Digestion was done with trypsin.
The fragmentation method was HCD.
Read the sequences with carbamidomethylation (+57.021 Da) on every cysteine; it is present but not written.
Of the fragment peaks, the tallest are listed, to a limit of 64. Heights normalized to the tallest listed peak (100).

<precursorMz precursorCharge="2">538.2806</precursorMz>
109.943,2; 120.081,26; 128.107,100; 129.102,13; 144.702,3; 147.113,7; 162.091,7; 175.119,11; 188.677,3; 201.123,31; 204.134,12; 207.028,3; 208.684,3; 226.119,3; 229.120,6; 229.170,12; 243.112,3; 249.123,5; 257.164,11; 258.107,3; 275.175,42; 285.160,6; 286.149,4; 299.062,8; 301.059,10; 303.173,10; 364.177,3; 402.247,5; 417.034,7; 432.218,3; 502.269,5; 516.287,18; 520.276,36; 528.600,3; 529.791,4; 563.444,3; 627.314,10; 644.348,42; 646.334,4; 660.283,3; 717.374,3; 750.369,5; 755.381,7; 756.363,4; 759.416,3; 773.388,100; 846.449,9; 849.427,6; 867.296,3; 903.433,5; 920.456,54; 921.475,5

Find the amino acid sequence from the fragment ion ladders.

For precursor m/z 538.2806 and charge 2+: neutral mass 1074.547 Da.

Here is the y series, read from the C-terminus and starting from water plus a proton (19.018):
y1 175.119: +156.101 = R
y3 402.247: +227.128 = a gap (could be A + R, or L/I + N, or Q + V, in either order)
y4 516.287: +114.040 = N
y5 644.348: +128.061 = Q
y7 920.456: +276.108 = a gap (could be E + F, in either order)
Delta (MH+ - last y): 155.10 = L/I with the terminal +42.01

With a proton (1.007) as the starting point, the b ladder from the N-terminus reads:
b? 303.173: +302.166 = a stretch that the mass alone does not identify
b? 432.218: +129.045 = E
b? 773.388: +341.170 = a stretch that the mass alone does not identify
Final b -> MH+ less water: 284.16 = a gap (could be Q + R, in either order)

b 303.173 plus y 920.456 differs from the neutral mass plus two protons by 147.07 = F
b 773.388 plus y 402.247 differs from the neutral mass plus two protons by 99.07 = V
b 773.388 plus y 175.119 differs from the neutral mass plus two protons by 128.05 = Q

The peptide in the match is (ac)-LFEQNVQR, at 1074.546 Da by calculation. Caveat: nothing in these steps tells L from I.

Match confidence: firm
Identified fragments:
- 120.081: immonium F
- 128.107: a1
- 175.119: y1
- 243.112: int(QN)
- 258.107: int(EQ)
- 275.175: a2
- 285.160: b2-H2O
- 286.149: y2-NH3
- 303.173: b2
- 402.247: y3
- 432.218: b3
- 516.287: y4
- 627.314: y5-NH3
- 644.348: y5
- 755.381: b6-H2O
- 756.363: b6-NH3
- 773.388: b6
- 903.433: y7-NH3
- 920.456: y7